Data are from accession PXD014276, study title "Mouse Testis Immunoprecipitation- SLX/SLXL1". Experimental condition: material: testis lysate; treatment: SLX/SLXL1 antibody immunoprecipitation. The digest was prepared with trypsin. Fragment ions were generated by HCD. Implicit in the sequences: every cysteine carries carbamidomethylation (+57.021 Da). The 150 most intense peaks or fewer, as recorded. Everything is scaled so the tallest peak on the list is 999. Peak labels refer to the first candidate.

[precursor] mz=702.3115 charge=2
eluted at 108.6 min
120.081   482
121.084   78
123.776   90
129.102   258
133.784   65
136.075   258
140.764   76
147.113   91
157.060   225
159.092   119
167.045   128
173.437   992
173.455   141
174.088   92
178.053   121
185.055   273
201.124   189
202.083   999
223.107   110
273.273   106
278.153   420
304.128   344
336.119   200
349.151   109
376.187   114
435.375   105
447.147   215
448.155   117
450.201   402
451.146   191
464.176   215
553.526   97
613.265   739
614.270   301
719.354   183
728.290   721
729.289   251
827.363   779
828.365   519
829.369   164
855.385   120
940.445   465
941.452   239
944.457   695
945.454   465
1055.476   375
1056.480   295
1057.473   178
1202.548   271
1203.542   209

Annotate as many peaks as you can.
[(147.113, "y1"), (278.153, "y2"), (450.201, "y4"), (613.265, "y5"), (728.290, "y6"), (827.363, "y7"), (940.445, "y8"), (1055.476, "y9"), (1202.548, "y10"), (202.083, "b2"), (349.151, "b3"), (464.176, "b4"), (129.102, "y1-H2O"), (185.055, "b2-NH3"), (447.147, "b4-NH3"), (174.088, "a2"), (336.119, "int DYG"), (376.187, "int FDI"), (451.146, "int DYGD"), (120.081, "imm. F"), (136.075, "imm. Y"), (121.084, "imm. F+i"), (448.155, "b4-NH3+i"), (614.270, "y5+i"), (729.289, "y6+i"), (828.365, "y7+i"), (829.369, "y7+2i"), (941.452, "y8+i"), (1056.480, "y9+i"), (1203.542, "y10+i")]

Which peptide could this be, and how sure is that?
SNFDIVDYGDMK
Confidence: confident, 99%
Other contenders: -

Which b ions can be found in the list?
b2, b3 and b4.

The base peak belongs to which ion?
m/z 202.083 = b2; the first 2 residues (SN), charge 1+.